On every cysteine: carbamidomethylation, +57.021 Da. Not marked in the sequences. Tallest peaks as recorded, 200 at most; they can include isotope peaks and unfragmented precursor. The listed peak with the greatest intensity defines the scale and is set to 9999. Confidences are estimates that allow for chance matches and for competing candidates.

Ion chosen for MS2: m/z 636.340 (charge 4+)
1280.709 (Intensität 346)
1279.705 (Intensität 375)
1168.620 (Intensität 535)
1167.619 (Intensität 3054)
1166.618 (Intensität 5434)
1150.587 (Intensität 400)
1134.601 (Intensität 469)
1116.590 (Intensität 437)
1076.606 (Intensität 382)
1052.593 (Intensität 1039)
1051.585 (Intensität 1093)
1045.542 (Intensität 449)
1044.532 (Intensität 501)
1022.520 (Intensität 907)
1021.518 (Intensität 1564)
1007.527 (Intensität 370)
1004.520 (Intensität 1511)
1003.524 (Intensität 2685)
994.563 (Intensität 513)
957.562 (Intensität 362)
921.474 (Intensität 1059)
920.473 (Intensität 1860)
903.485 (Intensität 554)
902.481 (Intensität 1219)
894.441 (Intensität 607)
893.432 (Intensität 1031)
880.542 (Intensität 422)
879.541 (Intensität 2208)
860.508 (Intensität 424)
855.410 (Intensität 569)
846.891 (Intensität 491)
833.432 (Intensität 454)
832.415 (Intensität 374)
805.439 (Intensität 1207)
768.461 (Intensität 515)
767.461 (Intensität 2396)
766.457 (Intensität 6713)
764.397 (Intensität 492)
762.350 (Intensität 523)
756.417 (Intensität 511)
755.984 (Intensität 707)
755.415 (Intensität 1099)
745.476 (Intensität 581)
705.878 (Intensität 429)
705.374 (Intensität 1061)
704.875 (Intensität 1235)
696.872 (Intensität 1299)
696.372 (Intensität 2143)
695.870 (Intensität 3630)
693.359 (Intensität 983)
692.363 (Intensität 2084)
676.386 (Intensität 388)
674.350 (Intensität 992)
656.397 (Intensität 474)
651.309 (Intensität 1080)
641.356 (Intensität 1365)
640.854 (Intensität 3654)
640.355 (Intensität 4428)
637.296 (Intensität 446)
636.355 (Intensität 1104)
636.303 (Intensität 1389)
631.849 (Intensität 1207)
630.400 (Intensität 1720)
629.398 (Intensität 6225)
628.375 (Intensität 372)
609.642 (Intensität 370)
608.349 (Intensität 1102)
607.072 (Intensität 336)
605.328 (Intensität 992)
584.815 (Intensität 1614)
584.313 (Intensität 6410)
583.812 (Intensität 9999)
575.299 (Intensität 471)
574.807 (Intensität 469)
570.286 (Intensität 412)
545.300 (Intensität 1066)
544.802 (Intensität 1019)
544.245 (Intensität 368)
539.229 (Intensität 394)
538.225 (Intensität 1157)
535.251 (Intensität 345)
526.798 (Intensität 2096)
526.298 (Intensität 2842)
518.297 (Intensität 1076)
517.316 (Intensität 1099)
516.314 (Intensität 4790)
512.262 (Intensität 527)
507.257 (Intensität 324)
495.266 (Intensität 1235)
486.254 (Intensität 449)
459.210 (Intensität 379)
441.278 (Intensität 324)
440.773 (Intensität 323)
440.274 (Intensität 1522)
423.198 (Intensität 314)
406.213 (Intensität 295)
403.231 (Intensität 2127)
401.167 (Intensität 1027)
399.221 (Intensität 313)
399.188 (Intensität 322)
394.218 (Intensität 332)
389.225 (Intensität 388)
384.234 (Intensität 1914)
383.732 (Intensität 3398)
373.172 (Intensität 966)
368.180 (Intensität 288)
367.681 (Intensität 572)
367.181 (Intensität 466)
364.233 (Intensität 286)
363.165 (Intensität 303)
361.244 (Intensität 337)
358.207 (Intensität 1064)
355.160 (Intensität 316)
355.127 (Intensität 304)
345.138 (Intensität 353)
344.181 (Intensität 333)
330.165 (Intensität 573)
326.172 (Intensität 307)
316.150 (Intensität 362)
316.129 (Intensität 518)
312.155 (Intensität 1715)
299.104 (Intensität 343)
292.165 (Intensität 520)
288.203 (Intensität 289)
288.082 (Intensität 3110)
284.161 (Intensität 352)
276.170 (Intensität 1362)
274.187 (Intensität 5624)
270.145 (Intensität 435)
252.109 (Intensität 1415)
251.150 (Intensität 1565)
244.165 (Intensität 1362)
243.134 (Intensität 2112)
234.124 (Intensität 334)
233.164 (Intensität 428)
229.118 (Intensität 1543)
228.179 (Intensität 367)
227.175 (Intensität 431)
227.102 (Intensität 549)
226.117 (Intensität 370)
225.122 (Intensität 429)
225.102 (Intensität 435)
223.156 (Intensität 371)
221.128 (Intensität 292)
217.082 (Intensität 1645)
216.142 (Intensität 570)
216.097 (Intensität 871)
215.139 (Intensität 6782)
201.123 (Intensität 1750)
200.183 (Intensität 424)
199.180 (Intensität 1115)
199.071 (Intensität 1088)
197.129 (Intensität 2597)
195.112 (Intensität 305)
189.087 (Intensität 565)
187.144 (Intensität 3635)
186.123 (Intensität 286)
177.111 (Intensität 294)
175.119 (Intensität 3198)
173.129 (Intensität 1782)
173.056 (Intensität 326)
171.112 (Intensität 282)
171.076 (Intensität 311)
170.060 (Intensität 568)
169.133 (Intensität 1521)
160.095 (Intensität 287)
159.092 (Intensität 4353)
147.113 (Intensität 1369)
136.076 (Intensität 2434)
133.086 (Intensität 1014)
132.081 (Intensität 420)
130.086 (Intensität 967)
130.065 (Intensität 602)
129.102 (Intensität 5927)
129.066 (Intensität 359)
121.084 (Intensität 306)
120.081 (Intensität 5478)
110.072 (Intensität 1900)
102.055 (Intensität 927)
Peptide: FKELSSIDTLEIN[Deamidated]GDIHLLEVR
Estimated confidence: 0.99
Mods: deamidation on N13 | Elemental formula: C113H184N28O38 | Monoisotopic mass: 2541.3326 Da | Intensity explained: 70% | Taxon: Homo sapiens | Neutral mass: 2541.331 Da | Residues the ladder does not order: F1-K2, E3-L4
Labelled peaks: 102.055 -> immonium E | 110.072 -> immonium H | 120.081 -> immonium F | 121.084 -> immonium F iso1 | 173.056 -> internal-N[Deamidated]G | 173.129 -> internal-LS-CO | 175.119 -> y1+ | 187.144 -> internal-TL-CO | 189.087 -> internal-DT-CO | 197.129 -> internal-TL-H2O | 199.071 -> internal-DT-H2O | 199.180 -> internal-LL-CO | 201.123 -> internal-LS | 215.139 -> internal-TL | 216.142 -> internal-TL iso1 | 217.082 -> internal-DT | 223.156 -> internal-IH-CO | 225.122 -> internal-EL-H2O | 227.175 -> internal-LL | 229.118 -> internal-ID | 243.134 -> internal-EL | 251.150 -> internal-IH | 274.187 -> y2+ | 276.170 -> b2+ | 288.082 -> internal-N[Deamidated]GD | 312.155 -> internal-ELS-H2O | 316.150 -> internal-SID | 326.172 -> internal-TLE-H2O | 330.165 -> internal-ELS | 344.181 -> internal-TLE | 364.233 -> internal-IHL | 383.732 -> y6++ | 384.234 -> y6++ iso1 | 394.218 -> b7-H2O++ | 401.167 -> internal-IN[Deamidated]GD | 403.231 -> y3+ | 423.198 -> internal-GDIH | 440.274 -> y7++ | 440.773 -> y7++ iso1 | 441.278 -> y7++ iso2 | 459.210 -> internal-DTLE | 516.314 -> y4+ | 517.316 -> y4+ iso1 | 518.297 -> b4+ | 526.298 -> y9++ | 526.798 -> y9++ iso1 | 574.807 -> y10-H2O++ | 575.299 -> y10-NH3++ | 583.812 -> y10++ | 584.313 -> y10++ iso1 | 584.815 -> y10++ iso2 | 605.328 -> b5+ | 629.398 -> y5+ | 630.400 -> y5+ iso1 | 640.355 -> y11++ | 640.854 -> y11++ iso1 | 641.356 -> y11++ iso2 | 674.350 -> b6-H2O+ | 692.363 -> b6+ | 695.870 -> y12-H2O++ | 696.372 -> y12-H2O++ iso1 | 696.872 -> y12-H2O++ iso2 | 704.875 -> y12++ | 705.374 -> y12++ iso1 | 705.878 -> y12++ iso2 | 766.457 -> y6+ | 767.461 -> y6+ iso1 | 768.461 -> y6+ iso2 | 805.439 -> b7+ | 879.541 -> y7+ | 880.542 -> y7+ iso1 | 920.473 -> b8+ | 921.474 -> b8+ iso1 | 994.563 -> y8+ | 1021.518 -> b9+ | 1022.520 -> b9+ iso1 | 1051.585 -> y9+ | 1052.593 -> y9+ iso1 | 1116.590 -> b10-H2O+ | 1134.601 -> b10+ | 1166.618 -> y10+ | 1167.619 -> y10+ iso1 | 1168.620 -> y10+ iso2 | 1279.705 -> y11+ | 1280.709 -> y11+ iso1

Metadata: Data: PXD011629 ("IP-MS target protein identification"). Sample conditions: material: SDS-PAGE gel band of immunoprecipitate; treatment: immunoprecipitation with monoclonal antibody; extract: antibody pull-down, in-gel digest. The proteins underwent trypsin digestion. Fragmented by HCD.